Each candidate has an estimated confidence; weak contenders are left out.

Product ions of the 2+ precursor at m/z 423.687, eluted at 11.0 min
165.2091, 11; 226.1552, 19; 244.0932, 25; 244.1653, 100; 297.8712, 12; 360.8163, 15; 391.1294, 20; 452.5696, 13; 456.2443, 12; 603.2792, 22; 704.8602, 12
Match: DQM[Oxidation]PDPK (very high, 98%)
Bonds covered: 3 of 6; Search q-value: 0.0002; Protein match: NADH-quinone oxidoreductase subunit B (nuoB, O67334); Location: 86-92; Protein's organism: Aquifex aeolicus; Observed mass: 845.359 Da; Order taken from the database: D1-Q2, P4-D5, P6-K7
Identified fragments: y2 = 244.17 | b2 = 244.09 | y5 = 603.28 | b3 = 391.13 | y2-18 = 226.16 | y4 = 456.24

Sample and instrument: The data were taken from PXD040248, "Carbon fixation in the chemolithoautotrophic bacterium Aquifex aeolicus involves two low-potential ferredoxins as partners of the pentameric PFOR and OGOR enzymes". Sample organism: Aquifex aeolicus. Cells lysed, total soluble and membrane proteins solubilised in 5% SDS, trypsin digested on S-Trap micro columns; nano-LC C18 (EASY-spray) on Q Exactive Plus, top-10 data-dependent acquisition, Proteome Discoverer/Sequest search. Experimental condition: strain: VF5; material: cells; medium: SME mineral medium with thiosulfate under H2/CO2; time: late exponential phase; extract: total protein extract (5% SDS), S-Trap digestion. Proteolytic enzyme: trypsin. Ions fragmented via HCD.